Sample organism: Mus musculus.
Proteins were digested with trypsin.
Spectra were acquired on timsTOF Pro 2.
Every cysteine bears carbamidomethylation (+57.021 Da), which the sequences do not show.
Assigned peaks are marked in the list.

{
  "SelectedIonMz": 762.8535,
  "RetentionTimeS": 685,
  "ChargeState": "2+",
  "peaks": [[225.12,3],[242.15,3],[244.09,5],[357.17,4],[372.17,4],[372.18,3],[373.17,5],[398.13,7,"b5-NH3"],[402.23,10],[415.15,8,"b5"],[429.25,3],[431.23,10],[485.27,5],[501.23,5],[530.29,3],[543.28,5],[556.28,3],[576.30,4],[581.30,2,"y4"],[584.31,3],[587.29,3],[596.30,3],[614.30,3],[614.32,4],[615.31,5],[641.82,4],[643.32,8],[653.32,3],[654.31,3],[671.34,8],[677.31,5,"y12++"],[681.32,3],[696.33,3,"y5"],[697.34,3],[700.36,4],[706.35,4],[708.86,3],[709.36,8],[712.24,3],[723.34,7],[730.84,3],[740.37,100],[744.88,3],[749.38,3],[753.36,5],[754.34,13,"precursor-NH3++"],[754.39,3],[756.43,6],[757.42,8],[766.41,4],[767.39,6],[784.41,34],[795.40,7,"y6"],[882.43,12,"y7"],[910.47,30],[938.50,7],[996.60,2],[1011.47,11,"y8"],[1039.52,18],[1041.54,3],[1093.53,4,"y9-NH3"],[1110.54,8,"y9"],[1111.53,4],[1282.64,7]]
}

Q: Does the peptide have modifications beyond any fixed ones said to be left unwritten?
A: None to report.

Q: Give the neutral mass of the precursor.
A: Mass (neutral) 1523.692 Da, computed as (m/z − 1.00728) × 2.

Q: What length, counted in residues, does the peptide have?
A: Length: 14 residues.

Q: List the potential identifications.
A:
  NGGGEVESVDYDRK | 99%

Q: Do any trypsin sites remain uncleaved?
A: 1 in total, after R13.